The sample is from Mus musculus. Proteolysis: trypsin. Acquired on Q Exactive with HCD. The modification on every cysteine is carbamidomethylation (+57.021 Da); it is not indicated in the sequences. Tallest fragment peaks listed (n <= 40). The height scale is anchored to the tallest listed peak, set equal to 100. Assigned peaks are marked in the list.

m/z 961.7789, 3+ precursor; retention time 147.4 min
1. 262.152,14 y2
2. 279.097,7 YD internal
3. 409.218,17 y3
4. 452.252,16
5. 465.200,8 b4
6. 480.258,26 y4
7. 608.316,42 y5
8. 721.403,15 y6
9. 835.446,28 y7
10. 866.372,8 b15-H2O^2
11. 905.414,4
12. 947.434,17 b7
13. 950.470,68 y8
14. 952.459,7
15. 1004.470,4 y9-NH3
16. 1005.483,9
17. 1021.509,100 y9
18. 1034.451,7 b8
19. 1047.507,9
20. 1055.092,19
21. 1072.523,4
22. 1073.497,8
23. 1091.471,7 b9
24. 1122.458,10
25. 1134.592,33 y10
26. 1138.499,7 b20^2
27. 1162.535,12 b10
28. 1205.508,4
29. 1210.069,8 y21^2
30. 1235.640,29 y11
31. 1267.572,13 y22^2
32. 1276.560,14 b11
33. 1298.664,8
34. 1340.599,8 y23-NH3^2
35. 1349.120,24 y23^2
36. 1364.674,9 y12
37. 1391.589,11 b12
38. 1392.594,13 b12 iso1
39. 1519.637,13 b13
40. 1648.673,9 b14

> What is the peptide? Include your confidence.
- SVYDYYRSGANDQETLADNIQAFSR 99%

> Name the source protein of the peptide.
2-Hydroxyacid oxidase 1 (Hao1, Q9WU19), residues 22 to 46.

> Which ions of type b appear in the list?
b4, b7, b8, b9, b10, b11, b12, b13, b14 and b20.

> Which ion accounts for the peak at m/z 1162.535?
The peak at m/z 1162.535 is b10: the first 10 residues (SVYDYYRSGA), charge 1+.